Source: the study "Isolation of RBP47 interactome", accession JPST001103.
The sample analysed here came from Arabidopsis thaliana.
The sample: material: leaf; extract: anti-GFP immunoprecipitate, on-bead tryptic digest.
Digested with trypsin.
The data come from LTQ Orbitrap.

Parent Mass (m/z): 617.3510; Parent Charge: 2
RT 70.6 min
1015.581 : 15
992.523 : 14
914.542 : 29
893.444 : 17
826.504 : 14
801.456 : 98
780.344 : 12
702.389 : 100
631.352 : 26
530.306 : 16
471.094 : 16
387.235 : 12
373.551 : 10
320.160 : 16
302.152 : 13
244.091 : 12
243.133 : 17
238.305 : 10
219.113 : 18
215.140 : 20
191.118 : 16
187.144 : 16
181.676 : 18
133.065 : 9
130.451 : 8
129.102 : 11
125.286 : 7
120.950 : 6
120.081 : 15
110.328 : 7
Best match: FATLVATNVAAR (secure, 99%)
Calculated mass: 1232.6877 Da | Precursor mass error: -0.2 ppm | Share of listed intensity explained: 66% | Cleavages seen: 6 of 11 | Observed mass: 1232.687 Da
Peaks accounted for: F immonium 120.08, internal TL-CO 187.14, a2 191.12, internal TL 215.14, b2 219.11, b3-H2O 302.15, b3 320.16, y5 530.31, y6 631.35, y7 702.39, y8 801.46, y9 914.54, y10 1015.58